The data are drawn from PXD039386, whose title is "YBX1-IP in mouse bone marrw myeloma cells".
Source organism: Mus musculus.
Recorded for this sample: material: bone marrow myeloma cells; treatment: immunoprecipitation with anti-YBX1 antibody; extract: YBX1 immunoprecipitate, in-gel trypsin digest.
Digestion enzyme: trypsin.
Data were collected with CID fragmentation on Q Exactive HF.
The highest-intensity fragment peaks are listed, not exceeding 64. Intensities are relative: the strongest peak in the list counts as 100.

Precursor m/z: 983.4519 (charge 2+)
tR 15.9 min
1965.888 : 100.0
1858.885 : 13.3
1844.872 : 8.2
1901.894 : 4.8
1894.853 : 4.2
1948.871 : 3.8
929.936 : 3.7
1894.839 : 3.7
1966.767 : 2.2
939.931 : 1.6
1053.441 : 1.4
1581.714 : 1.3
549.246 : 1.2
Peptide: [Carbamidomethyl]-KLEEDQIIM[Oxidation]EDQNC[Carbamidomethyl]K (prob. 0.20); alternatively K[Carbamidomethyl]LEEDQIIM[Oxidation]EDQNC[Carbamidomethyl]K (prob. 0.05)
The doubt is over which residue is modified.
Matched peaks (top candidate):
y4+	549.25
y8+	1053.44
precursor+	1965.89